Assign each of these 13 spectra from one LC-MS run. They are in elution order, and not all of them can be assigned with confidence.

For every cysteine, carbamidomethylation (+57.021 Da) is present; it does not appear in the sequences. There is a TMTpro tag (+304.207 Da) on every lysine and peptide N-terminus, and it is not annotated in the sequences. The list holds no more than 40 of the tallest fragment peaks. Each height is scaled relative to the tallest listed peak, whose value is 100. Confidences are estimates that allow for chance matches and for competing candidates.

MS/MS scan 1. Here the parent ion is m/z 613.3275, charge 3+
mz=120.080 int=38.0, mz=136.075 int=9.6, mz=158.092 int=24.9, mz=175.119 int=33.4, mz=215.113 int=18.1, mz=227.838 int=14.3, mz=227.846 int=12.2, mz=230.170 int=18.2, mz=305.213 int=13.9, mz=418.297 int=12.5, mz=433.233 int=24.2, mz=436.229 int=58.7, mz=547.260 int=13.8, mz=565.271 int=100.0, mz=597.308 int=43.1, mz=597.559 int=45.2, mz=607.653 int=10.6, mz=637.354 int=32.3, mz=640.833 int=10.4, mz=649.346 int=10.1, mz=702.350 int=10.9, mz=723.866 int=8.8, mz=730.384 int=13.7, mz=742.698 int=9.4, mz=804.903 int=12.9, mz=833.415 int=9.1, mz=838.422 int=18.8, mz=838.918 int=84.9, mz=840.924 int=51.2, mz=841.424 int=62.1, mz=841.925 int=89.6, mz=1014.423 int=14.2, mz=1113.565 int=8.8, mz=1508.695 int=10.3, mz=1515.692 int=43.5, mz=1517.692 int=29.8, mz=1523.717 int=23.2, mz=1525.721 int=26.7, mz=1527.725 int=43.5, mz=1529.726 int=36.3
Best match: SKGNYDEGFGR (prob. 99%)
Mods: only the fixed ones | Measured neutral mass: 1836.961 Da | Order not fixed by the main ion series: G3-D6, F9-G10
Assignments: 175.119 = y1; 436.229 = y4; 565.271 = y5; 1014.423 = y9; 723.866 = y10^2+; 637.354 = b6^2+; 730.384 = b8^2+; 158.092 = y1-NH3; 215.113 = y2-NH3; 547.260 = y5-H2O; 607.653 = prec-NH3^3+; 120.080 = imm(F); 136.075 = imm(Y); 305.213 = intact tag

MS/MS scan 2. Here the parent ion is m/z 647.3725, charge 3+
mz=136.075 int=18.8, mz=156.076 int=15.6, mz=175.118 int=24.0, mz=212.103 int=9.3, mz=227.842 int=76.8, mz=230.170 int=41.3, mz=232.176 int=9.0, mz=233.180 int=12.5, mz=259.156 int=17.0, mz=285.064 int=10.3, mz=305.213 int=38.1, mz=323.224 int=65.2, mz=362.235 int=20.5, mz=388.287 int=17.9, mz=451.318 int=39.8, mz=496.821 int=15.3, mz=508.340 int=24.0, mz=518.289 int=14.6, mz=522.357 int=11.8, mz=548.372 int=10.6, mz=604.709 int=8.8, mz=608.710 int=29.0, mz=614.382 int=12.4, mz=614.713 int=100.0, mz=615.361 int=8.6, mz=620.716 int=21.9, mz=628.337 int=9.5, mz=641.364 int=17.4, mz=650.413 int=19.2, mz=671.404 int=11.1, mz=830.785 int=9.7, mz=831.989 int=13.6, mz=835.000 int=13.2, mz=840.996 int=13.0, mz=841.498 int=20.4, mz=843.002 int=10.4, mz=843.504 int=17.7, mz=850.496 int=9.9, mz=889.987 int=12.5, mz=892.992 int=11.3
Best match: KVSS[+79.9663]AEGAAK (prob. 65%) or KVS[+79.9663]SAEGAAK (prob. 25%)
The fragments leave the site open.
Measured neutral mass: 1939.096 Da
Assignments (best match): 451.318 = y1; 522.357 = y2; 650.413 = y4; 850.496 = y6; 496.821 = b4-H3PO4^2+; 614.713 = prec-H3PO4^3+; 641.364 = prec-H2O^3+; 305.213 = intact tag

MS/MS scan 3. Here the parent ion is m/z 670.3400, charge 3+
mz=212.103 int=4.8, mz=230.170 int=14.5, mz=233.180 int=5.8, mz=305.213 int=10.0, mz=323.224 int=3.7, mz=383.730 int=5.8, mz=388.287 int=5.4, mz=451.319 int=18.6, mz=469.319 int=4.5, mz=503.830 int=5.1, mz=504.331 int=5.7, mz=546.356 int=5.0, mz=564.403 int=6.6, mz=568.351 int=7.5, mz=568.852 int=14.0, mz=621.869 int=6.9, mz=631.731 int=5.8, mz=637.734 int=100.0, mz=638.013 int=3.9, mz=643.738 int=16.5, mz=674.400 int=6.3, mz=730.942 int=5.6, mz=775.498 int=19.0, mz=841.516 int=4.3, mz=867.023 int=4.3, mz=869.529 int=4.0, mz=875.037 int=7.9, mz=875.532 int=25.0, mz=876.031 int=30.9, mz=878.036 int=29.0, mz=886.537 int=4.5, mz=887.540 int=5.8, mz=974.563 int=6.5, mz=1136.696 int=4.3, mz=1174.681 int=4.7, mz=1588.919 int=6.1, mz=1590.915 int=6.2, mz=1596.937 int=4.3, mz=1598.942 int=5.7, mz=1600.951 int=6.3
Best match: LQHT[+79.9663]YLCEEK (prob. 75%) or LQHTY[+79.9663]LCEEK (prob. 15%)
The fragments leave the site open.
Measured neutral mass: 2007.998 Da
Assignments (best match): 451.319 = y1; 546.356 = b2; 383.730 = b4-H3PO4^2+; 305.213 = intact tag

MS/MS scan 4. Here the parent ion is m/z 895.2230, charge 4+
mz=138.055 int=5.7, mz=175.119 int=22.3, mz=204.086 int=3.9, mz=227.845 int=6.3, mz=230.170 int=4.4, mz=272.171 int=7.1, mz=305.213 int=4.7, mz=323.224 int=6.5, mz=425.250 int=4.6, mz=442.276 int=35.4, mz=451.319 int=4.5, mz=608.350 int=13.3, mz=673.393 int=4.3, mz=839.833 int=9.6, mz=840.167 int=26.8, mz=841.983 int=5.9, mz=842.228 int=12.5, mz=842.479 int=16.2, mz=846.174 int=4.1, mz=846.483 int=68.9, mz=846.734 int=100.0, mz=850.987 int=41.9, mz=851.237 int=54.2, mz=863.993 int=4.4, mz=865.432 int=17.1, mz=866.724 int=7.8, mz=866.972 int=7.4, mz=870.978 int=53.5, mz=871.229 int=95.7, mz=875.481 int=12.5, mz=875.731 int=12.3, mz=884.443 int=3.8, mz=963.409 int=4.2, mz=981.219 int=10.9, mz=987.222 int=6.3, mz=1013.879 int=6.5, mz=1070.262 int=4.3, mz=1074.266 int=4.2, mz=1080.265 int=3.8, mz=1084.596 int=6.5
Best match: QTRPVQPVAPRPEALAKS[+79.9663]PCPS[+79.9663]PGIR (prob. 55%) or QT[+79.9663]RPVQPVAPRPEALAKSPCPS[+79.9663]PGIR (prob. 5%)
The fragments leave the site open.
Measured neutral mass: 3576.863 Da
Assignments (best match): 175.119 = y1; 442.276 = y4; 963.409 = y8; 425.250 = y4-NH3; 608.350 = y6-H3PO4; 865.432 = y8-H3PO4; 673.393 = b3-NH3; 305.213 = intact tag

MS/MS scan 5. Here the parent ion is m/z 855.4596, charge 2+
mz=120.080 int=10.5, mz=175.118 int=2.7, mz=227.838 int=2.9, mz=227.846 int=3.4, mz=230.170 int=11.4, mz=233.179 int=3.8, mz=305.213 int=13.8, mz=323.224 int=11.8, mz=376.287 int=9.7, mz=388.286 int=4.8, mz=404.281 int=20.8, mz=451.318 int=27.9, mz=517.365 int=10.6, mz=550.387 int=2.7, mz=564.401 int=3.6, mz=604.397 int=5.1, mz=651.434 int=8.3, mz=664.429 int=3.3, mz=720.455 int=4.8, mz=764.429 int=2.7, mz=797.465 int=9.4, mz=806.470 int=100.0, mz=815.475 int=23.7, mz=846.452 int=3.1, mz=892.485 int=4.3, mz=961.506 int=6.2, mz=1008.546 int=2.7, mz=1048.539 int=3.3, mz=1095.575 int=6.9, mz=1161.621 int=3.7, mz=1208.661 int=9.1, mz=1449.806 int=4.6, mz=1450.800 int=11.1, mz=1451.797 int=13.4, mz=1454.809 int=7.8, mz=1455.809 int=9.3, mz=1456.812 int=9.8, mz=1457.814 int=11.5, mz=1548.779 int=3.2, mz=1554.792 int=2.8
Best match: VLSCQS[+79.9663]SLK (prob. 98%)
Mods: phosphorylation on S6 | Measured neutral mass: 1708.905 Da | Order not fixed by the main ion series: none
Assignments: 451.318 = y1; 564.401 = y2; 651.434 = y3; 404.281 = b1; 517.365 = b2; 604.397 = b3; 764.429 = b4; 892.485 = b5; 720.455 = y4-H3PO4; 1008.546 = y6-H3PO4; 1095.575 = y7-H3PO4; 1208.661 = y8-H3PO4; 961.506 = b6-H3PO4; 1048.539 = b7-H3PO4; 1161.621 = b8-H3PO4; 376.287 = a1; 806.470 = prec-H3PO4^2+; 846.452 = prec-H2O^2+; 305.213 = intact tag

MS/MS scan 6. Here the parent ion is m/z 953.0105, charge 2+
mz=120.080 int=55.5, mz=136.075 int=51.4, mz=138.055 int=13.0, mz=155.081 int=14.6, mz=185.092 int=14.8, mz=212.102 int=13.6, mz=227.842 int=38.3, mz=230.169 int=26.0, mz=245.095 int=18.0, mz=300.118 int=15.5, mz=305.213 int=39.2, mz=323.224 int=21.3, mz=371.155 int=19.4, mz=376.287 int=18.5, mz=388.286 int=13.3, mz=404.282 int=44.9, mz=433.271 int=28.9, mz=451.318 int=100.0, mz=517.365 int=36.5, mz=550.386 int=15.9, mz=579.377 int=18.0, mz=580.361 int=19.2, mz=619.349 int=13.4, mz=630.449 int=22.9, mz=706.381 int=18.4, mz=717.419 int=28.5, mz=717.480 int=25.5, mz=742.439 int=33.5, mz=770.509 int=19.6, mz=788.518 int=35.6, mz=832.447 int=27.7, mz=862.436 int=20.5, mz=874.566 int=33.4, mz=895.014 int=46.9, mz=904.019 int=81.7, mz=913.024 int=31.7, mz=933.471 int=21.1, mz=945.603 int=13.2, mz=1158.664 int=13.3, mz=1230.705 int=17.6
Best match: QWSSS[+79.9663]APNLVK (prob. 55%) or QWSS[+79.9663]SAPNLVK (prob. 40%)
The fragments leave the site open.
Measured neutral mass: 1904.006 Da
Assignments (best match): 451.318 = y1; 550.386 = y2; 874.566 = y5; 945.603 = y6; 433.271 = b1; 619.349 = b2; 706.381 = b3; 862.436 = b5-H3PO4; 933.471 = b6-H3PO4; 904.019 = prec-H3PO4^2+; 305.213 = intact tag

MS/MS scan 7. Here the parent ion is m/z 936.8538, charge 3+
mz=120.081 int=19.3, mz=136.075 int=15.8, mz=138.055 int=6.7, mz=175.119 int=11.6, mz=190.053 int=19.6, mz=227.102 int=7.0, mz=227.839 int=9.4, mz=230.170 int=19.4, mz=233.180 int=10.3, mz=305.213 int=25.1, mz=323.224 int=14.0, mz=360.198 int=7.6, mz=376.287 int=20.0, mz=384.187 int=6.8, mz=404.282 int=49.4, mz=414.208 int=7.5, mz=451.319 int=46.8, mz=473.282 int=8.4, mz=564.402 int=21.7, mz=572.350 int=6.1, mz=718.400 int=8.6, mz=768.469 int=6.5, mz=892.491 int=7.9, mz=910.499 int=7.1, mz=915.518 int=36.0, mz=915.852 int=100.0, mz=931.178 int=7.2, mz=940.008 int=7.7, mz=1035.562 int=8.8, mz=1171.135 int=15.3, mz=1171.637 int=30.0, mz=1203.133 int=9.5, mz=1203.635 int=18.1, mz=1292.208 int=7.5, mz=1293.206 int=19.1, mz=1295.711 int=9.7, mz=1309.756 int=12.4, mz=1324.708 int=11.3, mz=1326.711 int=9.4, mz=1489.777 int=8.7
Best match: VPEEEKDTNVQVLM[+15.9949]VLGAGR (prob. 90%)
Mods: oxidation on M14 | Measured neutral mass: 2807.540 Da | Order not fixed by the main ion series: P2-D7, T8-M14, G17-G19
Assignments: 175.119 = y1; 360.198 = y4; 473.282 = y5; 572.350 = y6; 1203.133 = y19^2+; 404.282 = b1; 718.400 = b7^2+; 768.469 = y8-CH4SO; 1309.756 = y13-CH4SO; 1171.135 = y19-CH4SO^2+; 376.287 = a1; 915.518 = prec-CH4SO^3+; 931.178 = prec-NH3^3+; 305.213 = intact tag; 915.852 = prec-CH4SO^3+ 13C; 1171.637 = y19-CH4SO^2+ 13C; 1203.635 = y19^2+ 13C

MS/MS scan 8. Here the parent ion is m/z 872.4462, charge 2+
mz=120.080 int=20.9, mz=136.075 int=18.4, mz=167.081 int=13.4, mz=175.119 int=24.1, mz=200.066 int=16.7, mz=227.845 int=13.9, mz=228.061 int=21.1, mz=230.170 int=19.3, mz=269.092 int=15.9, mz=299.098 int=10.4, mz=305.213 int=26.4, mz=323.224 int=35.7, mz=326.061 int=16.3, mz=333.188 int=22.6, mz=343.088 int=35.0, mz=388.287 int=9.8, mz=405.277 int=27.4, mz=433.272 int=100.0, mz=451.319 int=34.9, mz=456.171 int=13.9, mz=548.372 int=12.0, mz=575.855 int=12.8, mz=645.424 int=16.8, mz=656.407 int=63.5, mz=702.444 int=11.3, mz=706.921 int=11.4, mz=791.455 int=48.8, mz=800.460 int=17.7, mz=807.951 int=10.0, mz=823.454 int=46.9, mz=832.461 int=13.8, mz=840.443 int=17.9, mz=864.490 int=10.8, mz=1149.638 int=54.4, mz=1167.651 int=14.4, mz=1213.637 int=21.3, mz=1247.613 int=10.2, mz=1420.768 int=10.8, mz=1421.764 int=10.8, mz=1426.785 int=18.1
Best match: QPPM[+15.9949]FS[+79.9663]PLISAR (prob. 90%)
Mods: oxidation on M4 and phosphorylation on S6 | Measured neutral mass: 1742.878 Da | Order not fixed by the main ion series: P2-S6, P7-I9, S10-A11
Assignments: 175.119 = y1; 333.188 = y3; 656.407 = y6; 433.272 = b1; 1213.637 = y11-H3PO4; 1247.613 = y11-CH4SO; 405.277 = a1; 823.454 = prec-H3PO4^2+; 840.443 = prec-CH4SO^2+; 120.080 = imm(F); 305.213 = intact tag

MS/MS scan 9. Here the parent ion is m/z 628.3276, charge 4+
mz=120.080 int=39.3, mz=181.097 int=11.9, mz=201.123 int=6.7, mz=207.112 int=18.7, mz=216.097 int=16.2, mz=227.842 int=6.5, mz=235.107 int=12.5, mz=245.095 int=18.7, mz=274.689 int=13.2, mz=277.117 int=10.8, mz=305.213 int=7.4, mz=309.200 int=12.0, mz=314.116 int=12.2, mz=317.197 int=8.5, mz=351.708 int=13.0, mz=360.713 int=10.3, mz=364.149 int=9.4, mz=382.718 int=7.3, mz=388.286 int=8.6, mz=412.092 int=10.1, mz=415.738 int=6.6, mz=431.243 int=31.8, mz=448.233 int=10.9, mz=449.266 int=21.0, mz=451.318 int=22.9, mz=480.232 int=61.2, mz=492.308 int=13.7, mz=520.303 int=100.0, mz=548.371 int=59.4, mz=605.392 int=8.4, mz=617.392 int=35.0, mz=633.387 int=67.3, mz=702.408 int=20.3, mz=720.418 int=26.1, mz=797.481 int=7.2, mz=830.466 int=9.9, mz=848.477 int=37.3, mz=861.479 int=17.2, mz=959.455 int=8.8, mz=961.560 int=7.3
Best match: GSALSQLSFEVGAPM[+15.9949]S[+79.9663]PK (prob. 99%)
Mods: oxidation on M15 and phosphorylation on S16 | Measured neutral mass: 2509.281 Da | Order not fixed by the main ion series: G1-S2, S8-A13, P14-S16
Assignments: 451.318 = y1; 548.371 = y2; 274.689 = y2^2+; 959.455 = y5; 480.232 = y5^2+; 449.266 = b2; 520.303 = b3; 633.387 = b4; 720.418 = b5; 848.477 = b6; 961.560 = b7; 617.392 = y3-H3PO4; 309.200 = y3-H3PO4^2+; 382.718 = y4-H3PO4^2+; 861.479 = y5-H3PO4; 431.243 = y5-H3PO4^2+; 448.233 = y5-CH4SO^2+; 702.408 = b5-H2O; 830.466 = b6-H2O; 492.308 = a3; 605.392 = a4; 201.123 = int(LS); 207.112 = int(SF-CO); 216.097 = int(SQ); 235.107 = int(SF); 245.095 = int(PM[+15.9949]); 277.117 = int(FE); 364.149 = int(SFE); 412.092 = int(PM[+15.9949]S[+79.9663]); 120.080 = imm(F); 305.213 = intact tag

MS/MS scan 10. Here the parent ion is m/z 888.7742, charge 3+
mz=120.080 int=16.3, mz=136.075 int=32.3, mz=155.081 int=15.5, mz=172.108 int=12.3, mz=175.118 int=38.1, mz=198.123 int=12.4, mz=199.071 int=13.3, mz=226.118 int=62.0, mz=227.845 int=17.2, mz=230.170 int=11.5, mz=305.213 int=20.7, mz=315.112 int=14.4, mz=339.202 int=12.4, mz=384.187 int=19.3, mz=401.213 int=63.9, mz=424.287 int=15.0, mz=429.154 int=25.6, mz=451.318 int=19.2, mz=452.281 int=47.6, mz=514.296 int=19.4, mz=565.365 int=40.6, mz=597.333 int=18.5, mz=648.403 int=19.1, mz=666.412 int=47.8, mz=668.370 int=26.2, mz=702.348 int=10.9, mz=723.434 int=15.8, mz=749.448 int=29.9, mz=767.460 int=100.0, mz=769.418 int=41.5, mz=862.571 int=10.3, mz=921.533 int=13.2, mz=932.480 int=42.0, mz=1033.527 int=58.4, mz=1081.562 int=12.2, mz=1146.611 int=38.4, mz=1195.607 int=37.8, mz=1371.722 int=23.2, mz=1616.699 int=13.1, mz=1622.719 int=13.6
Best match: FLTTPGCNPQLTYTAT[+79.9663]LPER (prob. 98%)
Mods: phosphorylation on T16 | Measured neutral mass: 2663.301 Da | Order not fixed by the main ion series: P5-G6, P9-T16, P18-E19
Assignments: 175.118 = y1; 401.213 = y3; 514.296 = y4; 452.281 = b1; 565.365 = b2; 666.412 = b3; 767.460 = b4; 921.533 = b6; 1081.562 = b7; 1195.607 = b8; 384.187 = y3-NH3; 597.333 = y5-H3PO4; 668.370 = y6-H3PO4; 769.418 = y7-H3PO4; 932.480 = y8-H3PO4; 1033.527 = y9-H3PO4; 1146.611 = y10-H3PO4; 1371.722 = y12-H3PO4; 648.403 = b3-H2O; 749.448 = b4-H2O; 424.287 = a1; 155.081 = int(PG); 198.123 = int(PQ-CO); 226.118 = int(PQ); 315.112 = int(PGC); 339.202 = int(PQL); 429.154 = int(PGCN); 120.080 = imm(F); 136.075 = imm(Y); 305.213 = intact tag

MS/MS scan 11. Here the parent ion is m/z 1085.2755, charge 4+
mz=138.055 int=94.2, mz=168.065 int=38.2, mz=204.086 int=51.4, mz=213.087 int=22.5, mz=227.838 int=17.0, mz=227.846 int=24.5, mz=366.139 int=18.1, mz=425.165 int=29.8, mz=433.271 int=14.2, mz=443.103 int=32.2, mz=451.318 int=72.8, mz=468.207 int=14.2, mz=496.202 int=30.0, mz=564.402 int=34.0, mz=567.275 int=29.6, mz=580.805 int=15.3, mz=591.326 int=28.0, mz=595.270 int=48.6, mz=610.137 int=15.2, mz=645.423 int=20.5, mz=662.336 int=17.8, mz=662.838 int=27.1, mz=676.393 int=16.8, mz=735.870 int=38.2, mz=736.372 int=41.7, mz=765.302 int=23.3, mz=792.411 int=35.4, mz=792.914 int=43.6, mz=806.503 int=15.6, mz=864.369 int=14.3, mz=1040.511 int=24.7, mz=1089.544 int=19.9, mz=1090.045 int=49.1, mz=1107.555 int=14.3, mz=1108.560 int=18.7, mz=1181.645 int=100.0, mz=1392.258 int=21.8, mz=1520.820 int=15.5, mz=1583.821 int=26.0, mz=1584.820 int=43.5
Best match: GTNVM[+15.9949]VTHYFLPPDDAVPS[+79.9663]DDDLGTVPDYNQLK (prob. 60%) or GTNVM[+15.9949]VTHYFLPPDDAVPSDDDLGT[+79.9663]VPDYNQLK (prob. 25%)
The fragments leave the site open.
Measured neutral mass: 4337.073 Da
Assignments (best match): 451.318 = y1; 564.402 = y2; 806.503 = y4; 1181.645 = y7; 591.326 = y7^2+; 676.393 = b4; 580.805 = b8^2+; 662.336 = b9^2+; 735.870 = b10^2+; 1583.821 = b11; 792.411 = b11^2+; 1089.544 = b17^2+; 425.165 = int(PPDD); 496.202 = int(PPDDA); 595.270 = int(PPDDAV); 610.137 = int(PS[+79.9663]DDD); 662.838 = b9^2+ 13C; 736.372 = b10^2+ 13C; 792.914 = b11^2+ 13C; 1090.045 = b17^2+ 13C; 1584.820 = b11 13C

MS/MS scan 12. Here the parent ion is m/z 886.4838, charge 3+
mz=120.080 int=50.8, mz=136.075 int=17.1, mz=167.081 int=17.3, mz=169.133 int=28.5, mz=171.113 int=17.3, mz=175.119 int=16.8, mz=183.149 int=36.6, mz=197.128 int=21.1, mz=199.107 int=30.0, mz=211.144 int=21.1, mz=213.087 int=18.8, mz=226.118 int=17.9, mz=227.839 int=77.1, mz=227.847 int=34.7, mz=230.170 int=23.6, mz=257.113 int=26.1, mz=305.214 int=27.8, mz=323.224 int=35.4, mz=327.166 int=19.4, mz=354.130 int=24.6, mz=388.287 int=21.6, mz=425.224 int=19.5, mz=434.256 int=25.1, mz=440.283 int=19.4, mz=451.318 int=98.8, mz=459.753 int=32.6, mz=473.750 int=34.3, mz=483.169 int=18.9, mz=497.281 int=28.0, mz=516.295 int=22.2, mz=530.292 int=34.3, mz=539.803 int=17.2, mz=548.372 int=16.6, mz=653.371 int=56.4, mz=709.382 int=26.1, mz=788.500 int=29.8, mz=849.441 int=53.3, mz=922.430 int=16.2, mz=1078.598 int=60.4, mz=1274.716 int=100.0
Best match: EFQAS[+79.9663]PLLLPVPTQVPQPVGR (prob. 90%)
Mods: phosphorylation on S5 | Measured neutral mass: 2656.430 Da | Order not fixed by the main ion series: F2-Q3, A4-L9, P10-V11, P12-V15, P16-G20
Assignments: 175.119 = y1; 653.371 = y6; 1078.598 = y10; 539.803 = y10^2+; 1274.716 = y12; 434.256 = b1; 709.382 = b3; 849.441 = b5-H3PO4; 327.166 = int(PTQ); 120.080 = imm(F); 305.214 = intact tag

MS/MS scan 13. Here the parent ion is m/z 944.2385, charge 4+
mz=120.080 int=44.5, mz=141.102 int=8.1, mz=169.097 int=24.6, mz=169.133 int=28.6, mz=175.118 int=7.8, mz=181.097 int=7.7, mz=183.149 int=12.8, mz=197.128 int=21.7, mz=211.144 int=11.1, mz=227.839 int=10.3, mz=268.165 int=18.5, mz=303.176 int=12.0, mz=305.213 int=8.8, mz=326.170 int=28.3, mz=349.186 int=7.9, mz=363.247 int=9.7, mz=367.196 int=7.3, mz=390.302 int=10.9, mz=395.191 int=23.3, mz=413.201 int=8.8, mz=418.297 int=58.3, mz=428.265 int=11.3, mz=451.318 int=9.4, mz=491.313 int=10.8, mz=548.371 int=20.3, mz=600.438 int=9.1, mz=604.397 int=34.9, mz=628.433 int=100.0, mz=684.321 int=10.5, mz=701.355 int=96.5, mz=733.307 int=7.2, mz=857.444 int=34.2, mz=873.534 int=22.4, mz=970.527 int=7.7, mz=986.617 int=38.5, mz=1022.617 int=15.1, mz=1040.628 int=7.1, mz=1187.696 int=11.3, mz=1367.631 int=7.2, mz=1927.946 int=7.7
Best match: IPLPLDSFPVPVST[+79.9663]PEGLGTSSNNLGVPATEQR (prob. 30%) or IPLPLDSFPVPVSTPEGLGTS[+79.9663]SNNLGVPATEQR (prob. 20%) or IPLPLDSFPVPVSTPEGLGTSS[+79.9663]NNLGVPATEQR (prob. 15%) or IPLPLDSFPVPVS[+79.9663]TPEGLGTSSNNLGVPATEQR (prob. 15%)
The fragments leave the site open.
Measured neutral mass: 3772.925 Da
Assignments (best match): 175.118 = y1; 303.176 = y2; 701.355 = y6; 857.444 = y8; 970.527 = y9; 418.297 = b1; 628.433 = b3; 1040.628 = b7; 1187.696 = b8; 1022.617 = b7-H2O; 390.302 = a1; 600.438 = a3; 141.102 = int(PA-CO); 169.097 = int(PA); 169.133 = int(PV-CO); 183.149 = int(PL-CO); 197.128 = int(PV); 211.144 = int(PL); 268.165 = int(VPA); 326.170 = int(PLD); 413.201 = int(PLDS); 120.080 = imm(F); 305.213 = intact tag

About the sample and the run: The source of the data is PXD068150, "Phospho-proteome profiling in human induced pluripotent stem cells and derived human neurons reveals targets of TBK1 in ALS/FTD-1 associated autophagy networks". Source species: Homo sapiens. Proteolysis was carried out with trypsin. Acquired with HCD fragmentation.